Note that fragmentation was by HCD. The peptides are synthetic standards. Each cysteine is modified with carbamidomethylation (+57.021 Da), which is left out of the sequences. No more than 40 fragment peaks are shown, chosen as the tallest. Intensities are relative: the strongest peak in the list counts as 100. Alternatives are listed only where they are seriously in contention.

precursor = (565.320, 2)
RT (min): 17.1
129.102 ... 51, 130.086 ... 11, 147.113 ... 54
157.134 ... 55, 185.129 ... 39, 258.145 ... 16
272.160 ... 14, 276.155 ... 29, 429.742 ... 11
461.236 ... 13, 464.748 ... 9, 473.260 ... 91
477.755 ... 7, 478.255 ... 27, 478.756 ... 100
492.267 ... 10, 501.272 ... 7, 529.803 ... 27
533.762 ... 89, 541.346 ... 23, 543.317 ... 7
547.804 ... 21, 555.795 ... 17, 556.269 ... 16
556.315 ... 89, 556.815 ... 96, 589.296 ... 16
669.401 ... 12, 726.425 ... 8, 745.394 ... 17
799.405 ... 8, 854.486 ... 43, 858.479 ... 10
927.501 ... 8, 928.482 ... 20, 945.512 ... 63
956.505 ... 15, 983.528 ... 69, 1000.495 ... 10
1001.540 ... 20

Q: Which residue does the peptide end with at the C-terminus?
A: Lysine (K)

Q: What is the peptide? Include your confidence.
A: ALSLRQGQEK - confident

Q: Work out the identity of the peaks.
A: [(147.113, "y1"), (276.155, "y2"), (461.236, "y4"), (589.296, "y5"), (745.394, "y6"), (858.479, "y7"), (429.742, "y7^2"), (945.512, "y8"), (473.260, "y8^2"), (529.803, "y9^2"), (185.129, "b2"), (272.160, "b3"), (541.346, "b5"), (669.401, "b6"), (726.425, "b7"), (854.486, "b8"), (983.528, "b9"), (492.267, "b9^2"), (129.102, "y1-18"), (130.086, "y1-17"), (258.145, "y2-18"), (927.501, "y8-18"), (928.482, "y8-17"), (464.748, "y8-17^2"), (157.134, "a2"), (556.315, "p-18^2"), (556.815, "p-18^2 isotope")]